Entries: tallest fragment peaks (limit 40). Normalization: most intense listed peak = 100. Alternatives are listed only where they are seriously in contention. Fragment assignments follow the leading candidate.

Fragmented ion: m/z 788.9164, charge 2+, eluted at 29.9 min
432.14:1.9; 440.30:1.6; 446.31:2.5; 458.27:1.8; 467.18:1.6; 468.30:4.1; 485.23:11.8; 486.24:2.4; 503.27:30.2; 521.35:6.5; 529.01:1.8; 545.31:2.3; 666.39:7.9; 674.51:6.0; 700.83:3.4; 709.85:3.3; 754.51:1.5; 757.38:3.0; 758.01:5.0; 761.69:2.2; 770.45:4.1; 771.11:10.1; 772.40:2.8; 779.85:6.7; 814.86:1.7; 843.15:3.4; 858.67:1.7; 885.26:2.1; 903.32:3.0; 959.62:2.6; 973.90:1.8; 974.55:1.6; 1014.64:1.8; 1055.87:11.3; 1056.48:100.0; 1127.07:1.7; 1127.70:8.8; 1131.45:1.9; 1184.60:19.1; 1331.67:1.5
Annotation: [(1056.48, "y10"), (503.27, "b6-18"), (1184.60, "y12"), (1127.70, "y11"), (666.39, "y13^2+"), (521.35, "b6"), (674.51, "y6"), (770.45, "y7-17"), (709.85, "y14^2+"), (903.32, "b10"), (772.40, "b9-18"), (959.62, "y9"), (446.31, "y4"), (545.31, "y5")]
Possible identities:
#1 GTSFGAPTAIEVEVAK (near certain, 99%)
Monoisotopic mass: 1575.8144 Da
Explained intensity: 69%
Cleavages seen: 9 of 15
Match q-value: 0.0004
From protein: Glutamate-1-semialdehyde 2,1-aminomutase (hemL, A0A1F2PN64)
Position in protein: 84-99
Order not shown by the fragments: G1-T2, T8-I10, E13-K16

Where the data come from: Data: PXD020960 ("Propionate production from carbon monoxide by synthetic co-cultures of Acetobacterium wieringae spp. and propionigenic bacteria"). Species in the dataset: Acetobacterium wieringae and Anaerotignum neopropionicum DSM 3847. Sample details: strain: Acetobacterium wieringae strain JM + Anaerotignum neopropionicum DSM 3847; material: cell pellet; treatment: carbon monoxide with 20 mM acetate; medium: basal medium with 1 mM formate, 0.1 g/L yeast extract, 20 mM acetate, CO/N2/CO2 (50:30:20) headspace; time: day 4; extract: SDS lysate, in-gel trypsin digest; fraction: gel slice 2. The peptides result from digestion with trypsin. Instrument: LTQ Orbitrap (fragmentation by CID). Fragment masses are of low resolution, good to about 0.5 m/z.